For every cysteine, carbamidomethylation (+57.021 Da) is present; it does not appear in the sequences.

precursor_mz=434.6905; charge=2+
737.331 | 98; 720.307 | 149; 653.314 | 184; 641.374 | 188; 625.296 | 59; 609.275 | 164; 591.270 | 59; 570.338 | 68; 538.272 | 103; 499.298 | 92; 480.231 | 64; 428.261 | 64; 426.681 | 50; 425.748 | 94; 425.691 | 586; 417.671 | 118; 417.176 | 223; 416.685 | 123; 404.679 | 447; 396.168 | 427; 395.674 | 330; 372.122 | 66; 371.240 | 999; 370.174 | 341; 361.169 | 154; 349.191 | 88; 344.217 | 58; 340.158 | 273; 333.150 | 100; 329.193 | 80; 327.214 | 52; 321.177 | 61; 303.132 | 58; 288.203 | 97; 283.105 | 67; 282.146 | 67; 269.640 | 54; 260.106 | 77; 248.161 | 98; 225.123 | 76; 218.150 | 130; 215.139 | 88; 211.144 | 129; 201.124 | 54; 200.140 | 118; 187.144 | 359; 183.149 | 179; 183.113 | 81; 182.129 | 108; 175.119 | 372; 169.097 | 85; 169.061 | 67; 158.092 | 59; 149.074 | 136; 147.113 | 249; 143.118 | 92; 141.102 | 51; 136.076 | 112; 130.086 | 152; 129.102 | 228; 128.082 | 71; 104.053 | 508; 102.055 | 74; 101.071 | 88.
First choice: MQEMMAK - 99%
Theoretical neutral mass: 867.3653 Da; Mass error: +1.4 ppm; Backbone bonds with an ion: 6 of 6; Residues the ladder does not order: none
Assignments:
737.331 | 98 = y6; 720.307 | 149 = y6-NH3; 653.314 | 184 = unknown; 641.374 | 188 = unknown; 625.296 | 59 = unknown; 609.275 | 164 = y5; 591.270 | 59 = unknown; 570.338 | 68 = unknown; 538.272 | 103 = unknown; 499.298 | 92 = unknown; 480.231 | 64 = y4; 428.261 | 64 = unknown; 426.681 | 50 = unknown; 425.748 | 94 = unknown; 425.691 | 586 = unknown; 417.671 | 118 = unknown; 417.176 | 223 = unknown; 416.685 | 123 = unknown; 404.679 | 447 = unknown; 396.168 | 427 = unknown; 395.674 | 330 = unknown; 372.122 | 66 = b3-NH3; 371.240 | 999 = unknown; 370.174 | 341 = unknown; 361.169 | 154 = unknown; 349.191 | 88 = y3; 344.217 | 58 = unknown; 340.158 | 273 = unknown; 333.150 | 100 = unknown; 329.193 | 80 = unknown; 327.214 | 52 = unknown; 321.177 | 61 = unknown; 303.132 | 58 = unknown; 288.203 | 97 = unknown; 283.105 | 67 = unknown; 282.146 | 67 = unknown; 269.640 | 54 = unknown; 260.106 | 77 = b2; 248.161 | 98 = unknown; 225.123 | 76 = unknown; 218.150 | 130 = y2; 215.139 | 88 = unknown; 211.144 | 129 = unknown; 201.124 | 54 = y2-NH3; 200.140 | 118 = y2-H2O; 187.144 | 359 = unknown; 183.149 | 179 = unknown; 183.113 | 81 = unknown; 182.129 | 108 = unknown; 175.119 | 372 = unknown; 169.097 | 85 = unknown; 169.061 | 67 = unknown; 158.092 | 59 = unknown; 149.074 | 136 = unknown; 147.113 | 249 = y1; 143.118 | 92 = unknown; 141.102 | 51 = unknown; 136.076 | 112 = unknown; 130.086 | 152 = y1-NH3; 129.102 | 228 = y1-H2O; 128.082 | 71 = unknown; 104.053 | 508 = imm M; 102.055 | 74 = imm E; 101.071 | 88 = imm Q.

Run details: Species of origin: Marchantia polymorpha. Sample details: run type: fraction series; material: thallus with rhizoids; pooled conditions: Tak-1, Tak-2, Mpfer-1, Mpmri-1; extract: strong cation exchange fractionation; fraction: SCX fraction 5. Proteins were proteolysed with trypsin. The peptide ions were fragmented by HCD; the mass spectrometer was Q Exactive Plus.